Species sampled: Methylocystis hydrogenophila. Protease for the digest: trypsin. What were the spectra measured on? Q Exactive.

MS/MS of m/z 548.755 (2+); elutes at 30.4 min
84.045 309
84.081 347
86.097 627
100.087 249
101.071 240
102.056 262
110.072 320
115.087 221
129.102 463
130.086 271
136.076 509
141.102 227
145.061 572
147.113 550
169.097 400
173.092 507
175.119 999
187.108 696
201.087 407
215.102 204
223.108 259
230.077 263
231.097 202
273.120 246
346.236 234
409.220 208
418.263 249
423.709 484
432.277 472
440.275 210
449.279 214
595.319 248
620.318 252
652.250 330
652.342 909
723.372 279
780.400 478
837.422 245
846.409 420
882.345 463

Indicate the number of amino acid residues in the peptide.
12 amino acid residues.

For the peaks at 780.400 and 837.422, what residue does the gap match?
Subtraction gives 57.022, which matches the residue mass of glycine (G) (57.021).

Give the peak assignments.
175.119 y1 | 409.220 y3 | 595.319 y5 | 652.342 y6 | 723.372 y7 | 780.400 y8 | 837.422 y9 | 145.061 b2 | 230.077 internal GDG | 273.120 internal GAGS

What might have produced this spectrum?
#1 SGDGGAGSVSFR, 0.99

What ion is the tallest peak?
m/z: 175.119 | Ion: y1 | Description: the last residue (R), charge 1+